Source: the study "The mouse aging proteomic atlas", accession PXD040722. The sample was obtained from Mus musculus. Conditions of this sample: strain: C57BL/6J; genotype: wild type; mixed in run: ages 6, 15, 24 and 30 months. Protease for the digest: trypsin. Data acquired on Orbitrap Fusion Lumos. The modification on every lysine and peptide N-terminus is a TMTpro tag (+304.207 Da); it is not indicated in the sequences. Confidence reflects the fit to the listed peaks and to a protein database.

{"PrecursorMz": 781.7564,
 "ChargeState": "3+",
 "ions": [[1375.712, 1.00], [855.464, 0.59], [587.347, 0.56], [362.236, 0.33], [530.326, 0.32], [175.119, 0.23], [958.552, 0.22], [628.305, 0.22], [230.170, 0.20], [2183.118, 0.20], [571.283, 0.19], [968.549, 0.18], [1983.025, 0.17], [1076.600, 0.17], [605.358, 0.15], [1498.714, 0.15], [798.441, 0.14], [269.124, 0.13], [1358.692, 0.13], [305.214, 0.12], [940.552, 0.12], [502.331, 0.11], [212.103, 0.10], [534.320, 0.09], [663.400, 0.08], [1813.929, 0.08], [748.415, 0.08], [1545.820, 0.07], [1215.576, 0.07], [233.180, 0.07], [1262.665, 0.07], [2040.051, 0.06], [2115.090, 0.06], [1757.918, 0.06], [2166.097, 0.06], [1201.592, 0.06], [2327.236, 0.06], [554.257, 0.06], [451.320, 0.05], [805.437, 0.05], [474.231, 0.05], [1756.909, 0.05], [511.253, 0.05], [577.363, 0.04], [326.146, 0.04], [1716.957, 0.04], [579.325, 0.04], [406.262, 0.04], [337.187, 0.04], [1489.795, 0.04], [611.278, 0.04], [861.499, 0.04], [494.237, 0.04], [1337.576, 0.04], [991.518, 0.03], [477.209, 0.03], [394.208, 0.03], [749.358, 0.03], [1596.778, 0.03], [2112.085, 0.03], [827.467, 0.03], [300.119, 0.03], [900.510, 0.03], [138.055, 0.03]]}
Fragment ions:
y1 +R: 175.119
y4 +P(+15.99)GE: 474.231
y7 +KGP(+15.99): 1076.600
y9 +GE: 1262.665
y10 +P(+15.99): 1375.712
y12 +GI: 1545.820
y14 +PN: 1756.909
y15 +G: 1813.929
y17++ +PA: 991.518
b1 +G: 362.236
b3 +PA: 530.326
b4 +G: 587.347
b6 +PN: 798.441
b7 +G: 855.464
b8 +I: 968.549
y10-NH3: 1358.692
a3: 502.331
a7: 827.467
a8: 940.552
int. PN: 212.103
int. GPN: 269.124
int. P(+15.99)GE: 300.119
int. GPNG: 326.146
int. PAGPNG: 494.237
intact tag: 305.214
y14 M+1: 1757.918
Likeliest peptide: GPAGPNGIP(+15.99)GEKGP(+15.99)P(+15.99)GER
Match confidence: likely, 75%
Other candidates: none close